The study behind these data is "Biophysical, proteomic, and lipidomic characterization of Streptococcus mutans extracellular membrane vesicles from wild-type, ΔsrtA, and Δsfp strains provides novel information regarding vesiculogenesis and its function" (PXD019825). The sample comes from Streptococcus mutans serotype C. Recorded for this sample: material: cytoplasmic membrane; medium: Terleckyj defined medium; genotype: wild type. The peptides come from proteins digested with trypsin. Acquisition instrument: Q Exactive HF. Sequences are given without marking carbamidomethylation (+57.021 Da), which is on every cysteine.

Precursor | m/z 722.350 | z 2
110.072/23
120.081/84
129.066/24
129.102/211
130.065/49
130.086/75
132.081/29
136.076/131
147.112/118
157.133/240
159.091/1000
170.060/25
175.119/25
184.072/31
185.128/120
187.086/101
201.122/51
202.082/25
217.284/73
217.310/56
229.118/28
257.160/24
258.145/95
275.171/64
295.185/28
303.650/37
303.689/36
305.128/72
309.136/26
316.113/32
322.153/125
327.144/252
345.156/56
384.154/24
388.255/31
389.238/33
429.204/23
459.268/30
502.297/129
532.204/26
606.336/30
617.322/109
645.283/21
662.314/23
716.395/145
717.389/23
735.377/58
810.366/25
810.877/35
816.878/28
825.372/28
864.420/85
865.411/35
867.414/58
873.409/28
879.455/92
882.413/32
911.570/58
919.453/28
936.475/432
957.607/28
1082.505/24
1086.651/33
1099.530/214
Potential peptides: {"GTWYGYVDNLQK": "99%"}
Modified residues: none | Elemental formula: C67H94N16O20 | Matched intensity: 61% | Bonds covered: 9 of 11 | Protein: DUF4391 domain-containing protein (IGS65_002690, A0AAX1K4G0) | Location: 144-155 | Measured neutral mass: 1442.685 Da | Stretches of unproven order: G1-W3
Peak assignments: 147.112 y1; 275.171 y2; 388.255 y3; 502.297 y4; 617.322 y5; 716.395 y6; 879.455 y7; 936.475 y8; 1099.530 y9; 345.156 b3; 129.102 y1-H2O; 130.086 y1-NH3; 257.160 y2-H2O; 258.145 y2-NH3; 919.453 y8-NH3; 1082.505 y9-NH3; 327.144 b3-H2O; 384.154 internal YGY; 136.076 immonium Y; 159.091 immonium W